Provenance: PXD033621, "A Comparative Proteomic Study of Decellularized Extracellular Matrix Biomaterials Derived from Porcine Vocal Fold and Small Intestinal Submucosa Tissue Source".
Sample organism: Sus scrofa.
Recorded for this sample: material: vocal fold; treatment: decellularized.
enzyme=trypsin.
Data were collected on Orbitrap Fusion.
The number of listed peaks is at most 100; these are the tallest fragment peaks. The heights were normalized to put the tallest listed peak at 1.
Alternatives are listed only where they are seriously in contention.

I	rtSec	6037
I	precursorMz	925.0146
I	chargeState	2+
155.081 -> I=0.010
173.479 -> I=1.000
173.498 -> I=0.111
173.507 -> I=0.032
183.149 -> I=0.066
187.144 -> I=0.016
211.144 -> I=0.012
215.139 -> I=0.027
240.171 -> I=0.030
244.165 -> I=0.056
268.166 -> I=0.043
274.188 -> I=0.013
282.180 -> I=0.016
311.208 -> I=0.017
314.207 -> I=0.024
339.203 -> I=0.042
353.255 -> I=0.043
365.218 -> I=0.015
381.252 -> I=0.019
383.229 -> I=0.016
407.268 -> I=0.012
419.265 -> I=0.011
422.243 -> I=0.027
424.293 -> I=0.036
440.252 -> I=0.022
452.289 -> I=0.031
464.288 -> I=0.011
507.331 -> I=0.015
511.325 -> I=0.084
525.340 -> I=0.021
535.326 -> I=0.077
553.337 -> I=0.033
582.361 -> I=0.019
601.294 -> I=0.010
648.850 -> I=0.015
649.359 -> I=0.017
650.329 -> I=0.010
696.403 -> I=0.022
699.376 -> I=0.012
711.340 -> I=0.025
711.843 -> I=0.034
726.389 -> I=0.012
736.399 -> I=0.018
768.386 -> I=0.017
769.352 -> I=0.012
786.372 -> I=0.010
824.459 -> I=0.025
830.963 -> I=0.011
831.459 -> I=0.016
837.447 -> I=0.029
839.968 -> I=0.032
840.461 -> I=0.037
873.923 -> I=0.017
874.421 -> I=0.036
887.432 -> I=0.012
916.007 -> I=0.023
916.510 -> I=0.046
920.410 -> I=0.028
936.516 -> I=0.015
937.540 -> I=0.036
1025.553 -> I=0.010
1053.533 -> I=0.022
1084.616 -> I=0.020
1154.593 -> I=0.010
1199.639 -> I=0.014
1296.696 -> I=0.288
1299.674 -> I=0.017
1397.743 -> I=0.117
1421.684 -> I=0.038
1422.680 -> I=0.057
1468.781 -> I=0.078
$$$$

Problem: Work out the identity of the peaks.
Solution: [(240.17, "a3"), (244.17, "y2"), (268.17, "b3"), (282.18, "PIA internal"), (339.20, "GPIA internal"), (353.26, "a4"), (365.22, "PGLP internal"), (381.25, "b4"), (383.23, "PIAT internal"), (424.29, "a5"), (452.29, "b5"), (511.33, "y5"), (525.34, "a6"), (535.33, "b6-18"), (553.34, "b6"), (582.36, "y6"), (648.85, "y12^2+"), (696.40, "y7"), (699.38, "y13^2+"), (726.39, "y14-17^2+"), (824.46, "y8"), (830.96, "y16-18^2+"), (831.46, "y16-17^2+"), (839.97, "y16^2+"), (916.01, "precursor-18^2+"), (916.51, "precursor-17^2+"), (937.54, "y9"), (1084.62, "y10"), (1199.64, "y11"), (1296.70, "y12"), (1397.74, "y13"), (1468.78, "y14")]

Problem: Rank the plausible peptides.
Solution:
* IGPIATPDFIQNAPGLPK - 0.99

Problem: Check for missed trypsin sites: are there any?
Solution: There are none.